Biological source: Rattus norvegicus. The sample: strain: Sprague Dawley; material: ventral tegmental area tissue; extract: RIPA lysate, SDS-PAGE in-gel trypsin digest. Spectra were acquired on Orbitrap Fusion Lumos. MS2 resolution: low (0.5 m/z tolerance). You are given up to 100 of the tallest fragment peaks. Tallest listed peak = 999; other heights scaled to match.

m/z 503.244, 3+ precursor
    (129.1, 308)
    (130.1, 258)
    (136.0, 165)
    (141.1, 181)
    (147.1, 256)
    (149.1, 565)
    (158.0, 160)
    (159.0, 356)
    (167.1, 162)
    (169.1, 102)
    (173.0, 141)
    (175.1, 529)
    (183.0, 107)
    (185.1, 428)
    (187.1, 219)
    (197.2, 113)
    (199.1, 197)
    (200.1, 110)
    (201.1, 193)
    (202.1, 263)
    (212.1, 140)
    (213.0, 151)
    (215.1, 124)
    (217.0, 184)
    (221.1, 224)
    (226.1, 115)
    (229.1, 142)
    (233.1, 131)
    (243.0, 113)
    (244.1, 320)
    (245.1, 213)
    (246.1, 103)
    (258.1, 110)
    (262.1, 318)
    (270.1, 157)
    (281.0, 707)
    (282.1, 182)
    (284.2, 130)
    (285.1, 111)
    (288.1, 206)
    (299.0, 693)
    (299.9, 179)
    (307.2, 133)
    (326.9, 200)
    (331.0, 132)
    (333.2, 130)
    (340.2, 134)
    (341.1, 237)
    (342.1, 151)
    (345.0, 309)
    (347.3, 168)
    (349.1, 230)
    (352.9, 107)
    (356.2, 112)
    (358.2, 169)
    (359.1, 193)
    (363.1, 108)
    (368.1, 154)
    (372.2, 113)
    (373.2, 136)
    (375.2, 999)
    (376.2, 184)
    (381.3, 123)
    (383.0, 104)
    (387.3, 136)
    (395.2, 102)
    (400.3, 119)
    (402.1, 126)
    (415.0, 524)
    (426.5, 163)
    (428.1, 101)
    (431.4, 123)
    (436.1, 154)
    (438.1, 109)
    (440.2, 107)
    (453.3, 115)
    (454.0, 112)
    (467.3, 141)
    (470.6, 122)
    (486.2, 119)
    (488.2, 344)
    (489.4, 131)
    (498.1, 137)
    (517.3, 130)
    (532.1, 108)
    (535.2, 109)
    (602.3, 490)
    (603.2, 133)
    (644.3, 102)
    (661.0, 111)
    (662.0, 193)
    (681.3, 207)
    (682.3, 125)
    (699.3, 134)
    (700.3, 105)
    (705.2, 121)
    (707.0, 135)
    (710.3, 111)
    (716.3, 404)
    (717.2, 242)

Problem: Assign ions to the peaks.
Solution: 175.1: y1, 262.1: y2, 375.2: y3, 488.2: y4, 602.3: y5, 716.3: y6, 415.0: y7(2+), 202.1: b3, 349.1: b4, 436.1: b5, 340.2: b7(2+), 331.0: b4-18 or b7-18(2+), 376.2: y3 M+1, 603.2: y5 M+1, 717.2: y6 M+1

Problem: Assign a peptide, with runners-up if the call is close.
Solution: SGGM(+15.99)SNELNNIISR
How sure: confident

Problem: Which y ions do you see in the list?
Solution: y1, y2, y3, y4, y5, y6 and y7.

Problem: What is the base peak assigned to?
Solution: That's y3 at m/z 375.2, in other words the last 3 residues (ISR), charge 1+.

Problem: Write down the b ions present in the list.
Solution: b3, b4, b5 and b7.